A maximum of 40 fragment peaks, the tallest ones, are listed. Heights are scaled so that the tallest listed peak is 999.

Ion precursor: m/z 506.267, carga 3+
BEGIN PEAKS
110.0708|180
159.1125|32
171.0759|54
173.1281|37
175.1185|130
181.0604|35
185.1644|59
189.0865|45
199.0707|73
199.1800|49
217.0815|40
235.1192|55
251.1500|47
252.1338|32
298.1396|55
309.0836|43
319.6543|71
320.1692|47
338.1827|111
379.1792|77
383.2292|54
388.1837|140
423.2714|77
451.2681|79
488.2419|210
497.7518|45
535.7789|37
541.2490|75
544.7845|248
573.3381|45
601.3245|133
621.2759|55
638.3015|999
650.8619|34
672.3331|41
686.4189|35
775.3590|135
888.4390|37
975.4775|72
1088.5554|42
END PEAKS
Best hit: ESVILSLHPHNDR
Confidence: very high
PTMs: none
Molecular formula: C65H105N21O21
Intensity explained: 84%
Bonds covered: 9 of 12
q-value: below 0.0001
Measured neutral mass: 1515.779 Da
Annotated peaks: {"y1 +R": 175.1185, "y4 +HND": 541.2490, "y5 +P": 638.3015, "y5 2+": 319.6543, "y6 +H": 775.3590, "y6 2+": 388.1837, "y7 +L": 888.4390, "y8 +S": 975.4775, "y8 2+": 488.2419, "y9 +L": 1088.5554, "y9 2+": 544.7845, "y10 2+ +I": 601.3245, "y11 2+ +V": 650.8619, "b2 +ES": 217.0815, "y5-NH3": 621.2759, "y6-H2O 2+": 379.1792, "y9-H2O 2+": 535.7789, "b2-H2O": 199.0707, "b3-H2O": 298.1396, "a2": 189.0865, "int. HP": 235.1192, "int. LH": 251.1500, "int. SLH-H2O": 320.1692, "int. SLH": 338.1827, "int. LSLH": 451.2681, "imm(H)": 110.0708}

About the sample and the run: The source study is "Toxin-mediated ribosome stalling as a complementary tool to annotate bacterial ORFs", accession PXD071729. The sample was sourced from Mycobacterium tuberculosis H37Rv. Proteins were subjected to digestion with trypsin. Note that the instrument was Orbitrap Eclipse.